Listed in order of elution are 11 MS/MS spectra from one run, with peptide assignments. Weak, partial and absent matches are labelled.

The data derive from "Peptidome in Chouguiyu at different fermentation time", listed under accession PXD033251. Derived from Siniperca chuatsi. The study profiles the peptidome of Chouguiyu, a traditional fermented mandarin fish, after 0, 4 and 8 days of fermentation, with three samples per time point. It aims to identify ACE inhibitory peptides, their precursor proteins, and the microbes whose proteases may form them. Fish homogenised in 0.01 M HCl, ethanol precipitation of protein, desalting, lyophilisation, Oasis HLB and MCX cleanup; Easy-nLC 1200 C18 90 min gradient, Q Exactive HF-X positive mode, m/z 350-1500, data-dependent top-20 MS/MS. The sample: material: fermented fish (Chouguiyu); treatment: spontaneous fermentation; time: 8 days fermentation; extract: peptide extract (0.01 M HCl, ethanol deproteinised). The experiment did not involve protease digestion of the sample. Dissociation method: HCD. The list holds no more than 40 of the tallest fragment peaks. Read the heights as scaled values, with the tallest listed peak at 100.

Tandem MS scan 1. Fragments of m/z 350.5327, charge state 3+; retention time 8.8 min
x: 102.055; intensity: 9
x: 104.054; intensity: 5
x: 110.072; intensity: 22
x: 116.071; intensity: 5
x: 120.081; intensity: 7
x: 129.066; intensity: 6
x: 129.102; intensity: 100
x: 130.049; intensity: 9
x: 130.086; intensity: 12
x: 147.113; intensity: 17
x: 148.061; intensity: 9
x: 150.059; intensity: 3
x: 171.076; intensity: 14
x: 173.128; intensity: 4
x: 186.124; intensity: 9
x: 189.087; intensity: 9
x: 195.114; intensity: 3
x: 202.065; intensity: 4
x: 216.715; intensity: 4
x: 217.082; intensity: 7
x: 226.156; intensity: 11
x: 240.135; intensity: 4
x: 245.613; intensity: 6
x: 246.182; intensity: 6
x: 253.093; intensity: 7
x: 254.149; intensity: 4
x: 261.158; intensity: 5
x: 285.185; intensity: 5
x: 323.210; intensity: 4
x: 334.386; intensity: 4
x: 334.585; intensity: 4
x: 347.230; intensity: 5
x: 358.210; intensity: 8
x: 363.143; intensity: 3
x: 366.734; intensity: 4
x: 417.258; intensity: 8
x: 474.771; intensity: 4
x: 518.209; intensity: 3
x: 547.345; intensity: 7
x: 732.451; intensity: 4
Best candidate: TDTGKTVTVK, 0.99
PTMs: none
Interpreted peaks:
147.113: y_1
246.182: y_2
347.230: y_3
547.345: y_5
366.734: y_7^2
417.258: y_8^2
474.771: y_9^2
217.082: b_2
129.102: y_1-H2O
130.086: y_1-NH3
189.087: a_2

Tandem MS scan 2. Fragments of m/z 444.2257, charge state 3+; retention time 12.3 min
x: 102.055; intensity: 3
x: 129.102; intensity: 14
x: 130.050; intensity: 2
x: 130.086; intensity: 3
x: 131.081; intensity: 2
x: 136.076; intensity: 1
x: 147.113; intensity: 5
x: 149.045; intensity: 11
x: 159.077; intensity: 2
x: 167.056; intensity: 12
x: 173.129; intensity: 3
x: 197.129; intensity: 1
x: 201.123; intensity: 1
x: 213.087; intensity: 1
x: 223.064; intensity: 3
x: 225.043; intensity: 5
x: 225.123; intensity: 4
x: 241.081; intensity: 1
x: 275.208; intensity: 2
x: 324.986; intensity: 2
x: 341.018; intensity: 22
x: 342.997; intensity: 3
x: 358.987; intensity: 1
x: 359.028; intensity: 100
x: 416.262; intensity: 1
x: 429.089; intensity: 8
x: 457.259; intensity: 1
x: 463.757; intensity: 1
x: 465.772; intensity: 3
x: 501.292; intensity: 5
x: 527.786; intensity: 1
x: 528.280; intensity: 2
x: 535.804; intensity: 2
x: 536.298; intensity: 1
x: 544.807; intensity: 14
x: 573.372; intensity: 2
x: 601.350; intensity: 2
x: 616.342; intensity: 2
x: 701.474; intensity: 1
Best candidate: EEQEAKAELQR, 0.60
Interpreted peaks:
416.262: y_3
616.342: y_5
528.280: y_4-NH3
463.757: y_8-H2O^2
527.786: y_9-H2O^2
241.081: b_2-H2O
102.055: a_1

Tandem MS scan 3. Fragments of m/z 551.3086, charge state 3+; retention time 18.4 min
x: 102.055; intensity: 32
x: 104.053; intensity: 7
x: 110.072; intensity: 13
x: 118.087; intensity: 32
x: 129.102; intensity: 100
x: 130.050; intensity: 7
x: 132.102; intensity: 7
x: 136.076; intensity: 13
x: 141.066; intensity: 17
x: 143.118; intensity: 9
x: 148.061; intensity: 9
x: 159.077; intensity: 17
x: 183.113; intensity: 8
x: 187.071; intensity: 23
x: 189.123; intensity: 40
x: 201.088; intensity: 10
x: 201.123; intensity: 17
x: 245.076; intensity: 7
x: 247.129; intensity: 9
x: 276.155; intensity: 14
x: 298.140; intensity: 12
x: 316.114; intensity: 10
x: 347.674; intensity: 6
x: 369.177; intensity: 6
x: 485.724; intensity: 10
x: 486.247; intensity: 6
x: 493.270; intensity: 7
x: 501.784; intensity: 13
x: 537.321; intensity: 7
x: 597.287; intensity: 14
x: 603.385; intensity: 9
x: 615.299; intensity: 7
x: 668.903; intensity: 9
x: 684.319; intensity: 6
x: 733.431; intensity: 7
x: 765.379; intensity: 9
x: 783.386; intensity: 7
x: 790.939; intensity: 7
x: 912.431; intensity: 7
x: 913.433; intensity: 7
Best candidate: ADEMYLKGKLVKKE, 0.90
PTMs: none
Interpreted peaks:
148.061: y_1
276.155: y_2
603.385: y_10^2
668.903: y_11^2
733.431: y_12^2
790.939: y_13^2
187.071: b_2
316.114: b_3
130.050: y_1-H2O
159.077: a_2
102.055: immonium E
104.053: immonium M
136.076: immonium Y

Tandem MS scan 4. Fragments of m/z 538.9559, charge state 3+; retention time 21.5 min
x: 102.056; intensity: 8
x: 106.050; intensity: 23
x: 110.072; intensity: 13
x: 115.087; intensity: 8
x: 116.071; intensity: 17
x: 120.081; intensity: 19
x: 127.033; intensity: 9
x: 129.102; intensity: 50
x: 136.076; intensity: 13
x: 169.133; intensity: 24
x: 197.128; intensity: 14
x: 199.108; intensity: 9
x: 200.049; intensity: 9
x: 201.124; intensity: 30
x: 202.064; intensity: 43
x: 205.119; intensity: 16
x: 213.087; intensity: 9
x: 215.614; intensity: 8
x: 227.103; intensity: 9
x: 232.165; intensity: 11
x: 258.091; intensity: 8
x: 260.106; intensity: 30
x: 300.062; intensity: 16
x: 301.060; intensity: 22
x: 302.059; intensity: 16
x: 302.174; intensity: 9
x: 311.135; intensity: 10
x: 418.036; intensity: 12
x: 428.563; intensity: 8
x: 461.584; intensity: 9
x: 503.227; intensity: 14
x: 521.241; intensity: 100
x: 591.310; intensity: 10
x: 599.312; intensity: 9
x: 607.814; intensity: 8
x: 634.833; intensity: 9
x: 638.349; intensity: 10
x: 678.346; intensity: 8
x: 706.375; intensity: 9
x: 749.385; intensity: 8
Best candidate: VNHEKYDKSLPVVS, 0.60
Interpreted peaks:
106.050: y_1
205.119: y_2
607.814: b_10^2
749.385: y_13-H2O^2
102.056: immonium E
110.072: immonium H
136.076: immonium Y

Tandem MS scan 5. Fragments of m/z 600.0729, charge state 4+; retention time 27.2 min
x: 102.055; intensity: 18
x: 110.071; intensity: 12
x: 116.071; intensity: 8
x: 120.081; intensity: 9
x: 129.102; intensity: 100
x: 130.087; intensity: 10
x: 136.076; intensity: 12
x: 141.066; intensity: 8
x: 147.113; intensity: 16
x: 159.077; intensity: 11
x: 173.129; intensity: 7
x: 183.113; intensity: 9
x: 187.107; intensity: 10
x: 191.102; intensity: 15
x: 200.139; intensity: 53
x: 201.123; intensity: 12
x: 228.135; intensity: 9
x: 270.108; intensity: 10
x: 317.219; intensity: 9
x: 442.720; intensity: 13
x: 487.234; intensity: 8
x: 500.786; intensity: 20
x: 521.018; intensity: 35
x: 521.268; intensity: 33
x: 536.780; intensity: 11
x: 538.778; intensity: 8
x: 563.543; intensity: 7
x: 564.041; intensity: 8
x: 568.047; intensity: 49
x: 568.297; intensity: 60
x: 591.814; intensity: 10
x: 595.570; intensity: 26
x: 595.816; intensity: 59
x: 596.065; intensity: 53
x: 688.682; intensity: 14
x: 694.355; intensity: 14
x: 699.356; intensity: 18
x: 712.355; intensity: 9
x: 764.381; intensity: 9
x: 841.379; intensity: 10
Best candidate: RVRELEAEVDAEQRRGADAVK, 0.60
Interpreted peaks:
147.113: y_1
317.219: y_3
500.786: y_9^2
699.356: b_12^2
694.355: b_18^3
129.102: y_1-H2O
130.087: y_1-NH3
120.081: b_2-NH3^2
595.570: parent-H2O^4
595.816: parent-NH3^4
102.055: immonium E
596.065: parent-NH3^4 13C

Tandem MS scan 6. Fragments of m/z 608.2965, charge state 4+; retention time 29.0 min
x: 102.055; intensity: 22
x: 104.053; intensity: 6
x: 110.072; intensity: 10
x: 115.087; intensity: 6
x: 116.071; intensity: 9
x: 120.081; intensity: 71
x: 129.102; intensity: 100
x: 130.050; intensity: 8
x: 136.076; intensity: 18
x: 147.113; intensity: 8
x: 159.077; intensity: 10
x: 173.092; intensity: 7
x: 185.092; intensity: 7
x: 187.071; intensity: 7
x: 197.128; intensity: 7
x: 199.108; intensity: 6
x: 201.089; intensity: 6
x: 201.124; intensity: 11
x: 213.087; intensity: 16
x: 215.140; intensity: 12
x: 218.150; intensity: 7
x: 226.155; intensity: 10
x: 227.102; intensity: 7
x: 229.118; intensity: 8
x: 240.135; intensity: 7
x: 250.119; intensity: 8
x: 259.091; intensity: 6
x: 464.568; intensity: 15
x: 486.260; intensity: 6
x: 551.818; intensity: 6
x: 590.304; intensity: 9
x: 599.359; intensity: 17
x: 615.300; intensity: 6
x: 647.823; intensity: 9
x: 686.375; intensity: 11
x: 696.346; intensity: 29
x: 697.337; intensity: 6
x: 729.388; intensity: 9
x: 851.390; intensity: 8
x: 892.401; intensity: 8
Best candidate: NYKVEEEFPDLSKHNNHMAK, 0.90
PTMs: none
Interpreted peaks:
147.113: y_1
218.150: y_2
851.390: y_7
590.304: y_10^2
647.823: y_11^2
696.346: y_12^2
464.568: y_12^3
892.401: b_7
129.102: y_1-H2O
201.124: y_2-NH3
250.119: a_2
185.092: PD-CO internal
213.087: PD internal
229.118: VE internal
259.091: EE internal
102.055: immonium E
104.053: immonium M
110.072: immonium H
120.081: immonium F
136.076: immonium Y

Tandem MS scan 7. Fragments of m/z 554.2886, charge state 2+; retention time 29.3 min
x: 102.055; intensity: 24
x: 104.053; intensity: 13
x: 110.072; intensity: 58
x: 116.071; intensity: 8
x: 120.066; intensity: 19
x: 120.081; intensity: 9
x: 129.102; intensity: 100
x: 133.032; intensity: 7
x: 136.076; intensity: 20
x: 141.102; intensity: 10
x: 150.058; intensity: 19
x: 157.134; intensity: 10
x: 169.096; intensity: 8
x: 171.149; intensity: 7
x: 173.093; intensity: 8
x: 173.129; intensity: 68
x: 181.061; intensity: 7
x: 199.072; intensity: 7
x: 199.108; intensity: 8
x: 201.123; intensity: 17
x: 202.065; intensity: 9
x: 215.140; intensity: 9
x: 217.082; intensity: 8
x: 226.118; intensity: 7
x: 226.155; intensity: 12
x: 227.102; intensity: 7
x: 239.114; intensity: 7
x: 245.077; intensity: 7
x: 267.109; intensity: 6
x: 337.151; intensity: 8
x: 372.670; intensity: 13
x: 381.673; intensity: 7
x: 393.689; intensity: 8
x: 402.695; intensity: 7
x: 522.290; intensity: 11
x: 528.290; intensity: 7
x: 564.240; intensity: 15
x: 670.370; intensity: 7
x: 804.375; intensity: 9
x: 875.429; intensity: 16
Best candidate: APEEHPTLLT, 0.99
PTMs: none
Interpreted peaks:
120.066: y_1
169.096: b_2
564.240: b_5
381.673: b_7^2
875.429: b_8
102.055: y_1-H2O
215.140: y_2-H2O
372.670: b_7-H2O^2
141.102: a_2
110.072: immonium H

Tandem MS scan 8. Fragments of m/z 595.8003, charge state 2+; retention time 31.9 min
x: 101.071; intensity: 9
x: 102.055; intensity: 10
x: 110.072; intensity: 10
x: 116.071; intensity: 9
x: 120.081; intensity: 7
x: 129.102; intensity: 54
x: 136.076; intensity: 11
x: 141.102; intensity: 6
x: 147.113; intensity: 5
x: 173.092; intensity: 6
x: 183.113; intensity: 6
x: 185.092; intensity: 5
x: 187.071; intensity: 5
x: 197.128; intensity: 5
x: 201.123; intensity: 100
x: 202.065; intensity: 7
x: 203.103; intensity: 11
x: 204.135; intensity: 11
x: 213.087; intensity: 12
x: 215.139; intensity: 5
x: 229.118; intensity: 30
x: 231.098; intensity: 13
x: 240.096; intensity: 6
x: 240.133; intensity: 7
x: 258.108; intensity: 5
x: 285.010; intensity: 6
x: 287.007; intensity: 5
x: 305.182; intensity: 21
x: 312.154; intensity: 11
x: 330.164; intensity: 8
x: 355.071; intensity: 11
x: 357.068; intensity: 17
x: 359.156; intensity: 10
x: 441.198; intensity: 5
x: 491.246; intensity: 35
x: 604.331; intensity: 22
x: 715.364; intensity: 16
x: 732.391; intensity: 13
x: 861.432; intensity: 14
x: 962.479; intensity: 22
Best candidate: DLTEQIGETGK, 0.99
PTMs: none
Interpreted peaks:
147.113: y_1
204.135: y_2
305.182: y_3
491.246: y_5
604.331: y_6
732.391: y_7
861.432: y_8
962.479: y_9
229.118: b_2
330.164: b_3
129.102: y_1-H2O
715.364: y_7-NH3
312.154: b_3-H2O
441.198: b_4-H2O
201.123: a_2
187.071: GE internal
197.128: LT-H2O internal
203.103: TE-CO internal
213.087: TE-H2O internal
215.139: LT internal
231.098: TE internal
240.096: EQ-H2O internal
258.108: EQ internal
359.156: TEQ internal
101.071: immonium Q
102.055: immonium E

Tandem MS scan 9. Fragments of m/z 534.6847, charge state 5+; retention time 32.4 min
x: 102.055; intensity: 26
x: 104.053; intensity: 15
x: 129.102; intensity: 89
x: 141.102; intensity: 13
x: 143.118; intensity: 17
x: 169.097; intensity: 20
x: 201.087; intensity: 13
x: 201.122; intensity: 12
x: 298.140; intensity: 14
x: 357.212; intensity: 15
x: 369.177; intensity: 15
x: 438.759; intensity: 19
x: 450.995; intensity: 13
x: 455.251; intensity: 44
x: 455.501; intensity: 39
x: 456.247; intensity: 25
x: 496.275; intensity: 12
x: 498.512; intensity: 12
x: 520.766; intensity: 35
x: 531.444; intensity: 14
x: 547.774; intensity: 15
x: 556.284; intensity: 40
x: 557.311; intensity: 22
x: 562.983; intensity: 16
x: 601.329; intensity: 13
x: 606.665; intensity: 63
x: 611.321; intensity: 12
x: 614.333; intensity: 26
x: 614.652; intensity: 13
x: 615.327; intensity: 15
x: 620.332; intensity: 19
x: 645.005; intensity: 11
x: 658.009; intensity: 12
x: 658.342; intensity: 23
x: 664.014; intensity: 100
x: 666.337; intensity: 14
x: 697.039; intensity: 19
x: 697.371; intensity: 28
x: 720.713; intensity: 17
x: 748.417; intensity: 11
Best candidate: KKEVKEEPAEAVGDWRKNIEDKA, 0.60
Interpreted peaks:
666.337: y_11^2
129.102: b_2^2
620.332: b_11^2
201.122: y_2-NH3
611.321: b_11-H2O^2
102.055: immonium E

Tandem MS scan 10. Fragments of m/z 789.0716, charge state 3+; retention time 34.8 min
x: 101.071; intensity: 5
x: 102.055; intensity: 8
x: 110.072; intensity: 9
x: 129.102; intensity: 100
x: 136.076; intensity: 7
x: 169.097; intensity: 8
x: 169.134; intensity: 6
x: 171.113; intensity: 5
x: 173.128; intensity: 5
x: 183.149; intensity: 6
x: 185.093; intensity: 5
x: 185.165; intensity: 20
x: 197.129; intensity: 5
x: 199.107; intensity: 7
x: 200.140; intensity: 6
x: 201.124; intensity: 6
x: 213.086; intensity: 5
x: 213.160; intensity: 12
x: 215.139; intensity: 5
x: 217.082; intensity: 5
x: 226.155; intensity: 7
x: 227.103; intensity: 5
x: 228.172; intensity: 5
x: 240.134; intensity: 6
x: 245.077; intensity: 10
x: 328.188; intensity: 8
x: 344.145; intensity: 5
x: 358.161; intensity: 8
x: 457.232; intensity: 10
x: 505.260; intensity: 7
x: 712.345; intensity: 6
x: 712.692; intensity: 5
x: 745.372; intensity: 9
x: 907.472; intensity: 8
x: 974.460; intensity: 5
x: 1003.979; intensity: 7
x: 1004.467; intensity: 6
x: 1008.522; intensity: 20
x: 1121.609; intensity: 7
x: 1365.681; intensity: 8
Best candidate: KVEEEFPDLSKHNNHMAKVL, 0.60
Interpreted peaks:
228.172: b_2
974.460: b_8
1003.979: b_17^2
213.160: y_2-H2O
745.372: y_13-NH3^2
102.055: immonium E
110.072: immonium H

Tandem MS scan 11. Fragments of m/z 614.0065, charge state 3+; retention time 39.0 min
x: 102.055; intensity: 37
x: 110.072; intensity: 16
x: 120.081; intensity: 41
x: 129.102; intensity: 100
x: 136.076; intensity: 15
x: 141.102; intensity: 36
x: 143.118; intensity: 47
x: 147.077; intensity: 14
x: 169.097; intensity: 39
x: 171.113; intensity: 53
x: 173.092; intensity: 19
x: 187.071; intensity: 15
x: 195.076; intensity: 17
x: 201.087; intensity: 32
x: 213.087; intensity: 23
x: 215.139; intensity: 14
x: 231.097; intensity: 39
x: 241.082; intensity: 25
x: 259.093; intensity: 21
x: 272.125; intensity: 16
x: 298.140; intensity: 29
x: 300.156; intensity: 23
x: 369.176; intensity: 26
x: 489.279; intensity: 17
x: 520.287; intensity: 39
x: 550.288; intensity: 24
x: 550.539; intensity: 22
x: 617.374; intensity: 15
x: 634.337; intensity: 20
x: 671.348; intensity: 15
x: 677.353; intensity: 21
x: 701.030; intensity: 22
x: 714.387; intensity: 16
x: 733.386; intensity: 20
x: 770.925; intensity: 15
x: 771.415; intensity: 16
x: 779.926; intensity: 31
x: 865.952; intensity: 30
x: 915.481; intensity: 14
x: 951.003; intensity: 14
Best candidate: VAELGEQIDNLQRVKQ, 0.90
PTMs: none
Interpreted peaks:
147.077: y_1
714.387: y_12^2
770.925: y_13^2
171.113: b_2
300.156: b_3
143.118: a_2
102.055: immonium E